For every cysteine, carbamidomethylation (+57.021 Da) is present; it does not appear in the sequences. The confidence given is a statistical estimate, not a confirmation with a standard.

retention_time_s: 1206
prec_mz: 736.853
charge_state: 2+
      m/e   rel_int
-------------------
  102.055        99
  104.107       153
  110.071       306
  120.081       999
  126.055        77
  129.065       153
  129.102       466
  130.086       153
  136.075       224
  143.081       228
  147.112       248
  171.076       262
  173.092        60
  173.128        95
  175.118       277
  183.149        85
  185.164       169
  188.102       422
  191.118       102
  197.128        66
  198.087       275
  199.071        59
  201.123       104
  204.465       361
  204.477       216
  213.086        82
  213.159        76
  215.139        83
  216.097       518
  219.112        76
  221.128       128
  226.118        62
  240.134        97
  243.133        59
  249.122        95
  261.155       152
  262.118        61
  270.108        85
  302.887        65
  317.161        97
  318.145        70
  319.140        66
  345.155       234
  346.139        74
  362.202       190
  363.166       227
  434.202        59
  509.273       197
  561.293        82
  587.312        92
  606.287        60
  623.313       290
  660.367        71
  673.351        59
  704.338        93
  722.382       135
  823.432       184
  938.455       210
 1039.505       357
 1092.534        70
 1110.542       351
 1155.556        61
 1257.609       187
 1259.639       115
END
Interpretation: NTFATDTVNFTNK
Posterior probability: 99%
Modified residues: none; Chemical formula: C64H97N17O23; Calculated monoisotopic mass: 1471.6943 Da; Share of listed intensity explained: 63%; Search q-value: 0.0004; Source protein: Protein phosphatase 1 regulatory subunit 3A (Ppp1r3a, Q99MR9); Location: 337-349; Protein's organism: Mus musculus; Order not shown by the fragments: N1-T2
Fragment annotation: 120.081 (imm F) | 129.102 (y1-H2O) | 130.086 (y1-NH3) | 147.112 (y1) | 173.092 (int AT) | 173.128 (int TV-CO) | 188.102 (a2) | 191.118 (int FA-CO) | 198.087 (b2-H2O) | 199.071 (b2-NH3) | 201.123 (int TV) | 216.097 (b2) | 219.112 (int FA) | 221.128 (int TF-CO) | 249.122 (int TF) | 261.155 (y2) | 262.118 (int NF) | 345.155 (b3-H2O) | 346.139 (b3-NH3) | 362.202 (y3) | 363.166 (b3) | 434.202 (b4) | 509.273 (y4) | 606.287 (y5-NH3) | 623.313 (y5) | 722.382 (y6) | 823.432 (y7) | 938.455 (y8) | 1039.505 (y9) | 1092.534 (y10-H2O) | 1110.542 (y10) | 1257.609 (y11)

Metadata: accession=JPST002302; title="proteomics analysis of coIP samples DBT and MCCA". The sample was taken from Mus musculus. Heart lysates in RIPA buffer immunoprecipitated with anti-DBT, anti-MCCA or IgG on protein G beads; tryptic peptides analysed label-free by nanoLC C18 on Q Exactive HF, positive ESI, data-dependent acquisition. Conditions of this sample: genotype: wild type; treatment: anti-MCCA antibody pull-down. Peptides were generated by digestion with trypsin. Precursors were fragmented using HCD.